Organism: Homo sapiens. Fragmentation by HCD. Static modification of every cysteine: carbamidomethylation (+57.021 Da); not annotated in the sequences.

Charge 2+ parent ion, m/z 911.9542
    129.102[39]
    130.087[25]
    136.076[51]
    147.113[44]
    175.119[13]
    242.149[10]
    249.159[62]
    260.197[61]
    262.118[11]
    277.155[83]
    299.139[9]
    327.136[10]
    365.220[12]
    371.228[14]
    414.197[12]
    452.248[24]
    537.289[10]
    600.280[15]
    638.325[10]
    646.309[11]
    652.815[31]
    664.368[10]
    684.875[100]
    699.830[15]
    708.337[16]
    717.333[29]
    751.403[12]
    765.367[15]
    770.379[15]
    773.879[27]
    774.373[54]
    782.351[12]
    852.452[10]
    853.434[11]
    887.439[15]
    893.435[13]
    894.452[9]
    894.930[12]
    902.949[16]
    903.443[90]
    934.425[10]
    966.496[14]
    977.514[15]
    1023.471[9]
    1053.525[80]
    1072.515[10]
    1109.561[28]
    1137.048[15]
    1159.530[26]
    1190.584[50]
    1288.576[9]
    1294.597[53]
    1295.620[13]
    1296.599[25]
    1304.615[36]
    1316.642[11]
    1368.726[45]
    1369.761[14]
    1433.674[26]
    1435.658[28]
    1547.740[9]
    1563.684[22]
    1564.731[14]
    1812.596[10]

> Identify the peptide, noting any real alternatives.
YLIENHSNTSFEQLK
Match confidence: 0.99

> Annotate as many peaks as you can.
129.10 y1-H2O, 130.09 y1-NH3, 136.08 Y immonium, 147.11 y1, 242.15 internal QL, 249.16 a2, 260.20 y2, 277.16 b2, 371.23 y3-NH3, 652.82 y11(2+), 664.37 y5, 708.34 y12-H2O(2+), 717.33 y12(2+), 751.40 y6, 765.37 y13-NH3(2+), 770.38 b6, 773.88 y13(2+), 782.35 b13(2+), 852.45 y7, 902.95 parent-H2O(2+), 903.44 parent-NH3(2+), 966.50 y8, 1053.53 y9, 1072.52 b9, 1159.53 b10, 1190.58 y10, 1288.58 b11-H2O, 1304.62 y11, 1433.67 y12, 1435.66 b12, 1563.68 b13

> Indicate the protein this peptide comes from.
Exocyst complex component 2 (EXOC2, Q96KP1), residues 170 to 184.

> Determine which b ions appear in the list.
b2, b6, b9, b10, b12 and b13.

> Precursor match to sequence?
Against the calculated m/z of 911.9521, the error is +2.3 ppm.

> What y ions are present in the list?
y1, y2, y5, y6, y7, y8, y9, y10, y11, y12 and y13.